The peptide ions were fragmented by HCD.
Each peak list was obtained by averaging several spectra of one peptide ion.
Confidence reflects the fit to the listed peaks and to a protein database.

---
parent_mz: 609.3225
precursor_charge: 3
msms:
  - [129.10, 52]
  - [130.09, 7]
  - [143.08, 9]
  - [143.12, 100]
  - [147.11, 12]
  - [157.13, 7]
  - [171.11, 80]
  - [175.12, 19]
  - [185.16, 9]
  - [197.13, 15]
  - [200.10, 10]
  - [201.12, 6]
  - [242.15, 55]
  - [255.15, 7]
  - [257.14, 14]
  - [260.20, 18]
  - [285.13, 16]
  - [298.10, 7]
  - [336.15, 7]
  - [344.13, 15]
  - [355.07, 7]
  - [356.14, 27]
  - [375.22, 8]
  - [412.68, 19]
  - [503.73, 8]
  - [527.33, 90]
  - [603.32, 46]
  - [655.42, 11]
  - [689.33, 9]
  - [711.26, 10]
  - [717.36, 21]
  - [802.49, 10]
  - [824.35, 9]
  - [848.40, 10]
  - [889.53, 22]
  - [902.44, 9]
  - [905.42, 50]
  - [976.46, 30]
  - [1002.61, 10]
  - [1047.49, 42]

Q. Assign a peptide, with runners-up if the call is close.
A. HFC[Carbamidomethyl]HELLSFKPAAIR
Chance of being right: 99%

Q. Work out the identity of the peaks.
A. 175.12 -> y1, 257.14 -> a2, 285.13 -> b2, 356.14 -> b5^2+, 412.68 -> b6^2+, 503.73 -> b8-H2O^2+, 527.33 -> y5, 603.32 -> precursor-H2O^3+, 655.42 -> y6, 711.26 -> b5, 802.49 -> y7, 824.35 -> b6, 889.53 -> y8, 1002.61 -> y9